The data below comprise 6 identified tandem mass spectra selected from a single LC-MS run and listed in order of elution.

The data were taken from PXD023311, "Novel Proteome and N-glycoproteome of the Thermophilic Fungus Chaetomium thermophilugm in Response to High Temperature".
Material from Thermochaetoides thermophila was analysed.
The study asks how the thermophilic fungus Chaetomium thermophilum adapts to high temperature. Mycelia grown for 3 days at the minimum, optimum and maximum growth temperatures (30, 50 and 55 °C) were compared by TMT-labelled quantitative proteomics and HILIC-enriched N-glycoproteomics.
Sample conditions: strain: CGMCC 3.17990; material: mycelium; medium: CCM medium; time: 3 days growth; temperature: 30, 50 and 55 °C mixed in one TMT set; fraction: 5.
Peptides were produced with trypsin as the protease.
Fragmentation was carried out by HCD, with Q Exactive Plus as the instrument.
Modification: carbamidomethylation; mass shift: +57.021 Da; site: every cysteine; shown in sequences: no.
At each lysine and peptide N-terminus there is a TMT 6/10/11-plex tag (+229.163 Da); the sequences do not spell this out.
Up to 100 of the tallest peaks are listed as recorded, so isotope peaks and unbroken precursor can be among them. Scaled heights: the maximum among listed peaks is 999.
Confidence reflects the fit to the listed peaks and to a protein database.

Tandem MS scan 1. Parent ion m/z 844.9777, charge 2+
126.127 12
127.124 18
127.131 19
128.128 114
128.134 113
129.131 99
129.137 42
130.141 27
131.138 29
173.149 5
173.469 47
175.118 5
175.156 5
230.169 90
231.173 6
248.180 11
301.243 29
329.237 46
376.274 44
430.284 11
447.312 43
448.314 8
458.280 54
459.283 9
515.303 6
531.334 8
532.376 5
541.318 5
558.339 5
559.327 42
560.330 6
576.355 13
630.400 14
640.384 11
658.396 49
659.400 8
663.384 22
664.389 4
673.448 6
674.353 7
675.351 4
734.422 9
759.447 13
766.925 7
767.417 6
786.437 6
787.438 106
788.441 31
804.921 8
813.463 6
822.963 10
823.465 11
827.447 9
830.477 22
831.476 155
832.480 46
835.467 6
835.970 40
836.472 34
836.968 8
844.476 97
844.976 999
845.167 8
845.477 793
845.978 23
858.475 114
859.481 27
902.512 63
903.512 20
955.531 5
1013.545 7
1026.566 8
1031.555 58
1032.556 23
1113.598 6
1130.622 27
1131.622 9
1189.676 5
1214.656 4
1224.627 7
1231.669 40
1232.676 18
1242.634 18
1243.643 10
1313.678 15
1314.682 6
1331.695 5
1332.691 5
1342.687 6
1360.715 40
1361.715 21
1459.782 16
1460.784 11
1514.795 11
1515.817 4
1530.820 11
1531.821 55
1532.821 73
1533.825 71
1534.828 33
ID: VETVEAPASEAK
Match confidence: confident
Chemical formula: C68[13C]8H127N15[15N]2O25; Bond coverage: 11 of 11; Protein match: Uncharacterized protein (CTHT_0052820, G0SDS5); Order not fixed by the main ion series: none
Annotated peaks: parent²⁺ = 844.98 | parent²⁺ M+1 = 845.48 | y6 = 831.48 | b6 = 858.48 | tag reporter = 128.13 | tag reporter = 128.13 | b5 = 787.44 | tag reporter = 129.13 | tag ion = 230.17 | y7 = 902.51 | y8 = 1031.56 | b2 = 458.28 | b4 = 658.40 | y6 M+1 = 832.48 | b1 = 329.24 | y1 = 376.27 | y2 = 447.31 | b3 = 559.33 | tag reporter = 129.14 | parent-H2O²⁺ = 835.97 | y11 = 1360.72 | y10 = 1231.67 | parent-H2O²⁺ M+1 = 836.47 | b5 M+1 = 788.44 | tag reporter = 131.14 | a1 = 301.24 | tag reporter = 130.14 | b6 M+1 = 859.48 | y9 = 1130.62 | parent²⁺ M+2 = 845.98 | y8 M+1 = 1032.56 | y4 = 663.38 | a6 = 830.48 | y11 M+1 = 1361.72 | y7 M+1 = 903.51 | tag reporter = 127.13 | b10 = 1242.63 | y10 M+1 = 1232.68 | tag reporter = 127.12 | b11 = 1313.68 | a4 = 630.40 | a5 = 759.45 | y3 = 576.36 | tag reporter = 126.13 | b4-H2O = 640.38 | a2 = 430.28 | b10 M+1 = 1243.64 | y5 = 734.42 | y9 M+1 = 1131.62 | b2 M+1 = 459.28 | b8 = 1026.57 | parent-H2O²⁺ M+2 = 836.97 | b4 M+1 = 659.40 | y2 M+1 = 448.31 | a3 = 531.33 | y8-H2O = 1013.55 | b10-H2O = 1224.63 | b3 M+1 = 560.33 | b11 M+1 = 1314.68 | b9 = 1113.60 | y6-H2O = 813.46 | tag ion M+1 = 231.17 | b7 = 955.53 | b3-H2O = 541.32 | y3-H2O = 558.34 | y4 M+1 = 664.39

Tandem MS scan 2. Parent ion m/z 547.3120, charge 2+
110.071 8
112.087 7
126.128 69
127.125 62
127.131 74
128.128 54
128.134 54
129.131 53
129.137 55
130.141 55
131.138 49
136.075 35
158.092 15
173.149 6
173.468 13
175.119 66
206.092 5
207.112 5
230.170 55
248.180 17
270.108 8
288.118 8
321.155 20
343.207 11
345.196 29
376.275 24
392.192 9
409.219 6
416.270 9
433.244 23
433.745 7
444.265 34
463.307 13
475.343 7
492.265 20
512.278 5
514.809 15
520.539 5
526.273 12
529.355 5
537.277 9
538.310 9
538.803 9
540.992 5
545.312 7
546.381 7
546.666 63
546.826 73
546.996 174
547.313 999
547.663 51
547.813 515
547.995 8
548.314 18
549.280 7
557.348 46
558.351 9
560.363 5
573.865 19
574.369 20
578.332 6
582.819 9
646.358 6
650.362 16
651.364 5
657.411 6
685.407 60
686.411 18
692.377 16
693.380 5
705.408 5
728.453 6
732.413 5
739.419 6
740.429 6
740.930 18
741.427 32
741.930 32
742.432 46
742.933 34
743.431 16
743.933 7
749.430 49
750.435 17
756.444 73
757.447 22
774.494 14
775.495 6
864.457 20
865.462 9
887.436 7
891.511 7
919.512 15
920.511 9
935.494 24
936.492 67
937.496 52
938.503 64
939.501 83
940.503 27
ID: DVIQAYR
Match confidence: confident
Chemical formula: C46[13C]4H81N12[15N]O14; Bond coverage: 6 of 6; Protein match: Mitochondrial-processing peptidase subunit alpha (CTHT_0026780, G0S6M9); Order not fixed by the main ion series: none
Annotated peaks: parent²⁺ = 547.31 | parent²⁺ M+1 = 547.81 | tag reporter = 127.13 | b5 = 756.44 | tag reporter = 126.13 | y1 = 175.12 | tag reporter = 127.13 | b4 = 685.41 | tag ion = 230.17 | tag reporter = 129.14 | tag reporter = 130.14 | tag reporter = 128.13 | tag reporter = 128.13 | tag reporter = 129.13 | y6 = 749.43 | tag reporter = 131.14 | b3 = 557.35 | imm(Y) = 136.08 | b2 = 444.27 | b1 = 345.20 | b5 M+1 = 757.45 | y2-NH3 = 321.16 | parent²⁺ M+2 = 548.31 | b4 M+1 = 686.41 | y6 M+1 = 750.44 | y5 = 650.36 | y1-NH3 = 158.09 | b6 = 919.51 | b6 M+1 = 920.51 | parent-H2O²⁺ = 538.31 | a2 = 416.27 | b3 M+1 = 558.35 | y4 = 537.28 | y3-NH3 = 392.19 | parent-NH3²⁺ = 538.80 | a6 = 891.51 | imm(R-NH3) = 112.09 | b5-NH3 = 739.42 | a5 = 728.45 | y3 = 409.22 | a4 = 657.41 | b5-NH3 M+1 = 740.43 | a3 = 529.36 | y5 M+1 = 651.36

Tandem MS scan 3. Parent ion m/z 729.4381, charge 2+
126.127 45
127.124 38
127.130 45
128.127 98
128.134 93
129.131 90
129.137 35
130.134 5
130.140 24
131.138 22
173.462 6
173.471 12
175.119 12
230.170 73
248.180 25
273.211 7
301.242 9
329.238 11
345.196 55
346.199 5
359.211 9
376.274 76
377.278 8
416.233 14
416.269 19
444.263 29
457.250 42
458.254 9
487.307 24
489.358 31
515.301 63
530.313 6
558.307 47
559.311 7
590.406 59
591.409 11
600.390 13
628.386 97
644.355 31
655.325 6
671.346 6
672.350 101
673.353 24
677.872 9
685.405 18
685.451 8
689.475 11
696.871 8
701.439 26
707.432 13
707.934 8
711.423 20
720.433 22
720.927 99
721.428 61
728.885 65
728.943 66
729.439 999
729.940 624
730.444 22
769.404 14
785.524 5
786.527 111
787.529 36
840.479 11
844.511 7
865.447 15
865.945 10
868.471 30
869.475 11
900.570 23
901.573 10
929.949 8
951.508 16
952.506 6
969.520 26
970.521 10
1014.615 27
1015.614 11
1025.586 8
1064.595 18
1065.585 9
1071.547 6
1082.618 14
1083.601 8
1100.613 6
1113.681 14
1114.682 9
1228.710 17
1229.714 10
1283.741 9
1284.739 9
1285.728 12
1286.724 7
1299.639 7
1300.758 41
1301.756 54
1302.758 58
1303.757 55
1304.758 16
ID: DVNNPVTIK
Match confidence: confident
Chemical formula: C59[13C]8H114N14[15N]2O19; Bond coverage: 8 of 8; Protein match: Rhamnogalacturonate lyase (CTHT_0046480, G0S9N0); Order not fixed by the main ion series: none
Annotated peaks: parent²⁺ = 729.44 | parent²⁺ M+1 = 729.94 | y5 = 786.53 | b4 = 672.35 | parent-NH3²⁺ = 720.93 | tag reporter = 128.13 | tag reporter = 128.13 | tag reporter = 129.13 | y1 = 376.27 | tag ion = 230.17 | parent-NH3²⁺ M+1 = 721.43 | y3 = 590.41 | b1 = 345.20 | b3 = 558.31 | tag reporter = 127.13 | tag reporter = 126.13 | tag reporter = 127.12 | y5 M+1 = 787.53 | tag reporter = 129.14 | a4 = 644.36 | y2 = 489.36 | b6 = 868.47 | b2 = 444.26 | y7 = 1014.62 | b7 = 969.52 | tag reporter = 130.14 | b4 M+1 = 673.35 | y6 = 900.57 | tag reporter = 131.14 | parent-H2O²⁺ = 720.43 | parent²⁺ M+2 = 730.44 | a2 = 416.27 | b8-H2O = 1064.60 | b7-H2O = 951.51 | y8 = 1113.68 | b5 = 769.40 | y4 = 689.48 | y7 M+1 = 1015.61 | y3 M+1 = 591.41 | a6 = 840.48 | b6 M+1 = 869.48 | y6 M+1 = 901.57 | b7 M+1 = 970.52 | b8-NH3 = 1065.59 | y8 M+1 = 1114.68 | y1 M+1 = 377.28 | b3 M+1 = 559.31 | b4-NH3 = 655.33 | b7-H2O M+1 = 952.51 | a3 = 530.31 | tag reporter = 130.13 | b1 M+1 = 346.20

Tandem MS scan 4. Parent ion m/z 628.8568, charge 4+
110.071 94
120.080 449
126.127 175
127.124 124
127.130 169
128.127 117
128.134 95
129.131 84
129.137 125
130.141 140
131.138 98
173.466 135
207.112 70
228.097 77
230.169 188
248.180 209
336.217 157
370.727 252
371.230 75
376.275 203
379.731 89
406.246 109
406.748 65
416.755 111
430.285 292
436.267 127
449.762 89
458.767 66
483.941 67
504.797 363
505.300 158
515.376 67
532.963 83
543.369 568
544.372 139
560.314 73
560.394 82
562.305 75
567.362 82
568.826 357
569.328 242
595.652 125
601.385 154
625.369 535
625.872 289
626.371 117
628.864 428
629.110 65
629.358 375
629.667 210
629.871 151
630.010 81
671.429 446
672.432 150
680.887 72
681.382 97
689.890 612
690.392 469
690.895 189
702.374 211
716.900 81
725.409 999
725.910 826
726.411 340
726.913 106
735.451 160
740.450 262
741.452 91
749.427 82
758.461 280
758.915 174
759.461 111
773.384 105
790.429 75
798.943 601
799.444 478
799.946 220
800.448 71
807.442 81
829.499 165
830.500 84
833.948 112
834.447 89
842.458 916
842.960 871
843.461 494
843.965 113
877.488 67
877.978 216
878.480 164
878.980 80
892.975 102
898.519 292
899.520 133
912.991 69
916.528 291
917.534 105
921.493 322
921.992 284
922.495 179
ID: LSIQSASFAELQHNRPQK
Match confidence: confident
Chemical formula: C105[13C]8H184N30[15N]2O32; Bond coverage: 14 of 17; Protein match: Mitochondrial thiamine pyrophosphate carrier 1 (CTHT_0045240, G0S9B6); Order not fixed by the main ion series: L1-S2, N14-R15, P16-Q17
Annotated peaks: y10²⁺ = 725.41 | y12²⁺ = 842.46 | y12²⁺ M+1 = 842.96 | y10²⁺ M+1 = 725.91 | y9²⁺ = 689.89 | y11²⁺ = 798.94 | b3 = 543.37 | y8²⁺ = 625.37 | y12²⁺ M+2 = 843.46 | y11²⁺ M+1 = 799.44 | y9²⁺ M+1 = 690.39 | imm(F) = 120.08 | b4 = 671.43 | y6²⁺ = 504.80 | y7²⁺ = 568.83 | y10²⁺ M+2 = 726.41 | y14²⁺ = 921.49 | b2 = 430.29 | b7-H2O = 898.52 | b7 = 916.53 | y8²⁺ M+1 = 625.87 | y14²⁺ M+1 = 921.99 | b5 = 758.46 | b5-H2O = 740.45 | y7²⁺ M+1 = 569.33 | y11²⁺ M+2 = 799.95 | y13²⁺ = 877.98 | y1 = 376.28 | y9²⁺ M+2 = 690.90 | tag ion = 230.17 | y14²⁺ M+2 = 922.50 | tag reporter = 126.13 | tag reporter = 127.13 | b6 = 829.50 | y13²⁺ M+1 = 878.48 | y6²⁺ M+1 = 505.30 | y3 = 601.39 | b4 M+1 = 672.43 | tag reporter = 130.14 | b3 M+1 = 544.37 | b7-H2O M+1 = 899.52 | y5²⁺ = 436.27 | tag reporter = 129.14 | tag reporter = 127.12 | y8²⁺ M+2 = 626.37 | tag reporter = 128.13 | y12²⁺ M+3 = 843.97 | y12-NH3²⁺ = 833.95 | b5 M+1 = 759.46 | y10²⁺ M+3 = 726.91 | b7 M+1 = 917.53 | tag reporter = 131.14 | y9-NH3²⁺ = 681.38 | tag reporter = 128.13 | imm(H) = 110.07 | b5-H2O M+1 = 741.45 | y12-NH3²⁺ M+1 = 834.45 | b6 M+1 = 830.50 | tag reporter = 129.13 | y11³⁺ = 532.96 | y10-NH3²⁺ = 716.90 | y13²⁺ M+2 = 878.98 | y11-NH3²⁺ = 790.43 | y7-NH3²⁺ = 560.31 | y9-H2O²⁺ = 680.89 | y11²⁺ M+3 = 800.45 | a3 = 515.38 | y10³⁺ = 483.94

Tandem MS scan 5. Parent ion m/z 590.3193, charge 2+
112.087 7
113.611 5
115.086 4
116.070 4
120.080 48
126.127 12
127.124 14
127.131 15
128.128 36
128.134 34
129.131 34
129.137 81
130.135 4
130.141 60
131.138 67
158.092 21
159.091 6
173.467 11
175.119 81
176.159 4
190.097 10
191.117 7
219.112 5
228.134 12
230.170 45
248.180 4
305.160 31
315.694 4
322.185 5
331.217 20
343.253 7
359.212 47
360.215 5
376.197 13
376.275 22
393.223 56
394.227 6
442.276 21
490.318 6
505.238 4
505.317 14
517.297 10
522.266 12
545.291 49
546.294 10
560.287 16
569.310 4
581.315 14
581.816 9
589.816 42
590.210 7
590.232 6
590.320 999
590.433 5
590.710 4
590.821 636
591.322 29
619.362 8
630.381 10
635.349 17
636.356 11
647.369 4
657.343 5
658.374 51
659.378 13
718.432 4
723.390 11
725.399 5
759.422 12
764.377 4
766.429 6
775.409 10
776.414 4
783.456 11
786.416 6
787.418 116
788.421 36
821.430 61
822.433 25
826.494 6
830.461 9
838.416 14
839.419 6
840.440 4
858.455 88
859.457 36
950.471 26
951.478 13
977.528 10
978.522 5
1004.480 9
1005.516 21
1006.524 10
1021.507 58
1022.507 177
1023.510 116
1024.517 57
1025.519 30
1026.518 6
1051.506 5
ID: EWIEAFR
Match confidence: confident
Chemical formula: C53[13C]4H83N12[15N]O14; Bond coverage: 6 of 6; Protein match: MYND-type domain-containing protein (CTHT_0018760, G0S2W8); Order not fixed by the main ion series: none
Annotated peaks: parent²⁺ = 590.32 | parent²⁺ M+1 = 590.82 | b4 = 787.42 | b5 = 858.46 | y1 = 175.12 | tag reporter = 129.14 | tag reporter = 131.14 | y6 = 821.43 | tag reporter = 130.14 | y3 = 393.22 | b3 = 658.37 | b2 = 545.29 | imm(F) = 120.08 | b1 = 359.21 | tag ion = 230.17 | b4 M+1 = 788.42 | tag reporter = 128.13 | b5 M+1 = 859.46 | tag reporter = 129.13 | tag reporter = 128.13 | y2-NH3 = 305.16 | parent²⁺ M+2 = 591.32 | y6 M+1 = 822.43 | b6 = 1005.52 | y1-NH3 = 158.09 | a1 = 331.22 | y5 = 635.35 | tag reporter = 127.13 | tag reporter = 127.12 | parent-H2O²⁺ = 581.32 | b3 M+1 = 659.38 | y3-NH3 = 376.20 | y4 = 522.27 | a4 = 759.42 | tag reporter = 126.13 | y5 M+1 = 636.36 | b6 M+1 = 1006.52 | a6 = 977.53 | a2 = 517.30 | a3 = 630.38 | b2 M+1 = 546.29 | parent-H2O²⁺ M+1 = 581.82 | a5 = 830.46 | internal AF-CO = 191.12 | imm(R-NH3) = 112.09 | imm(W) = 159.09 | y3 M+1 = 394.23 | internal AF = 219.11 | b1 M+1 = 360.22 | y2 = 322.19 | y4-NH3 = 505.24 | b5-H2O = 840.44 | tag reporter = 130.14

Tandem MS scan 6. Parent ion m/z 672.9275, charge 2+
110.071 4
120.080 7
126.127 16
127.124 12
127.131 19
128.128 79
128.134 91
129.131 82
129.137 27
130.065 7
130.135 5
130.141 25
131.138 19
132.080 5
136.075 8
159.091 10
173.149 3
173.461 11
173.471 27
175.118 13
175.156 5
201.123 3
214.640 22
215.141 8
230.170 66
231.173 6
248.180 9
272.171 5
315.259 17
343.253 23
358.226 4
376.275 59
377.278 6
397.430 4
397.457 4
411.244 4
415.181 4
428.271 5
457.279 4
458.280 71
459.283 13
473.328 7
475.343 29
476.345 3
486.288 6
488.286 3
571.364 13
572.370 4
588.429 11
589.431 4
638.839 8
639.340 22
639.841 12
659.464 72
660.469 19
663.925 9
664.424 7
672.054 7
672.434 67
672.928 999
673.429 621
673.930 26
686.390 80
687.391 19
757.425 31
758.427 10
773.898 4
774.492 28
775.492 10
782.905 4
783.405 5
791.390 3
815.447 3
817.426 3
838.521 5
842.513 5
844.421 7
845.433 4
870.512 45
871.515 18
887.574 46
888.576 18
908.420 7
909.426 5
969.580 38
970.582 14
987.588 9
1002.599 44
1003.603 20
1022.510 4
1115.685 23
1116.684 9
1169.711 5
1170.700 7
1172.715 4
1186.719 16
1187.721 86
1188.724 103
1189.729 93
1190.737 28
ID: IDIDALVK
Match confidence: confident
Chemical formula: C56[13C]8H111N11[15N]2O17; Bond coverage: 7 of 7; Protein match: Uncharacterized protein (CTHT_0039860, G0S8P4); Order not fixed by the main ion series: none
Annotated peaks: parent²⁺ = 672.93 | parent²⁺ M+1 = 673.43 | tag reporter = 128.13 | tag reporter = 129.13 | b4 = 686.39 | tag reporter = 128.13 | y4 = 659.46 | b2 = 458.28 | tag ion = 230.17 | y1 = 376.28 | y6 = 887.57 | b6 = 870.51 | y7 = 1002.60 | b7 = 969.58 | b5 = 757.43 | y2 = 475.34 | y5 = 774.49 | tag reporter = 129.14 | parent²⁺ M+2 = 673.93 | tag reporter = 130.14 | b1 = 343.25 | y7 M+1 = 1003.60 | tag reporter = 131.14 | tag reporter = 127.13 | b4 M+1 = 687.39 | y4 M+1 = 660.47 | b6 M+1 = 871.52 | y6 M+1 = 888.58 | a1 = 315.26 | tag reporter = 126.13 | b7 M+1 = 970.58 | b3 = 571.36 | b2 M+1 = 459.28 | tag reporter = 127.12 | y3 = 588.43 | y5 M+1 = 775.49 | b5 M+1 = 758.43 | parent-H2O²⁺ = 663.93 | parent-H2O²⁺ M+1 = 664.42 | tag ion M+1 = 231.17 | y1 M+1 = 377.28 | a6 = 842.51 | tag reporter = 130.14 | b3 M+1 = 572.37 | internal DIDA = 415.18 | y3 M+1 = 589.43 | y2 M+1 = 476.35